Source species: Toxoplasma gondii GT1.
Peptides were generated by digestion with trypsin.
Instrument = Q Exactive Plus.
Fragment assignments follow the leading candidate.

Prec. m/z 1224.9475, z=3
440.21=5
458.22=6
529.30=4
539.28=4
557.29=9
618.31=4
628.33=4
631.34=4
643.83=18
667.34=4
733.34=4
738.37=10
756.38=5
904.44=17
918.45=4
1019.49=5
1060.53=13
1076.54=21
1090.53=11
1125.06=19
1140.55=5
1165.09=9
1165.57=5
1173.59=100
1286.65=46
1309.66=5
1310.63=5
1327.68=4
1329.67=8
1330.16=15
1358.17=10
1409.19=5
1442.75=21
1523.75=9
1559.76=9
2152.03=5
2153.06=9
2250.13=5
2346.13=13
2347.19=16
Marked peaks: 618.31 (y5) | 733.34 (y6) | 918.45 (y8) | 1019.49 (y9) | 1090.53 (y10) | 1286.65 (y12) | 643.83 (y12^2+) | 1442.75 (y14) | 1076.54 (y21^2+) | 1125.06 (y22^2+) | 1173.59 (y23^2+) | 1329.67 (y27^2+) | 1358.17 (y28^2+) | 458.22 (b5) | 557.29 (b6) | 628.33 (b7) | 756.38 (b9) | 1165.09 (y23-NH3^2+) | 440.21 (b5-H2O) | 539.28 (b6-H2O) | 667.34 (b8-H2O) | 738.37 (b9-H2O) | 529.30 (a6) | 631.34 (PPPPEL internal)
Hits:
#1 DLATGVAGATTGPSGAPPPPELSADGVPVATGKDENEVK: strong
Formula: C157H254N42O59
Bonds covered: 16 of 38
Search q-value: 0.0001
Protein's organism: Toxoplasma gondii